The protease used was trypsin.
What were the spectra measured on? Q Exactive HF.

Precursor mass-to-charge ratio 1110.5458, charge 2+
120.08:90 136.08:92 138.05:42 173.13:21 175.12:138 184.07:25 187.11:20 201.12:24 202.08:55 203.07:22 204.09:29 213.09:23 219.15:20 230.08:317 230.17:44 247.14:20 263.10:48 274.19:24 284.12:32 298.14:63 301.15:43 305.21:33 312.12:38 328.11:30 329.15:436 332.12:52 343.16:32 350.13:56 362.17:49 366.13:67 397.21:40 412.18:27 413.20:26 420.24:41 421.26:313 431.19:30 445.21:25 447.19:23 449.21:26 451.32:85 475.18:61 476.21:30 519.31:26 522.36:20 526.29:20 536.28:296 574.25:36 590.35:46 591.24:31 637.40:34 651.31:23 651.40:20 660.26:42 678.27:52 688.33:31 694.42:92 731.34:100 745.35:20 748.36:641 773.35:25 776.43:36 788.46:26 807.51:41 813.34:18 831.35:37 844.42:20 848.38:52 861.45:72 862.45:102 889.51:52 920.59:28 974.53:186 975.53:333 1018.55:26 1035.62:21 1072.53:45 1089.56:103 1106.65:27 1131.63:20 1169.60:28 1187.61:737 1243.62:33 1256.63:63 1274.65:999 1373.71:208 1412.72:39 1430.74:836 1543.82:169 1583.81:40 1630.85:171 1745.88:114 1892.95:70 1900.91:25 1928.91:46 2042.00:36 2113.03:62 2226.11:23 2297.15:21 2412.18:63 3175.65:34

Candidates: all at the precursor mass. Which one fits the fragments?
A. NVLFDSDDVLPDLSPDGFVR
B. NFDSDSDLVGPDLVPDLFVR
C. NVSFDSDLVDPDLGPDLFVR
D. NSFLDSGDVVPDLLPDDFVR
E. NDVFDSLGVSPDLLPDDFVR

Pick E, NDVFDSLGVSPDLLPDDFVR.

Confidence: near certain
Fragment matches: 120.08 = imm(F) | 175.12 = y1 | 202.08 = a2 | 230.08 = b2 | 274.19 = y2 | 301.15 = a3 | 312.12 = b3-NH3 | 328.11 = PDD internal | 329.15 = b3 | 332.12 = FDS-H2O internal | 350.13 = FDS internal | 362.17 = DVF internal | 413.20 = SPDL internal | 421.26 = y3 | 449.21 = VFDS internal | 475.18 = PDDF internal | 476.21 = b4 | 536.28 = y4 | 574.25 = PDDFV internal | 591.24 = b5 | 651.31 = y5 | 660.26 = b6-H2O | 678.27 = b6 | 731.34 = y6-NH3 | 748.36 = y6 | 773.35 = b7-H2O | 831.35 = b8-NH3 | 844.42 = y7-NH3 | 848.38 = b8 | 861.45 = y7 | 974.53 = y8 | 1072.53 = y9-NH3 | 1089.56 = y9 | 1412.72 = y13-NH3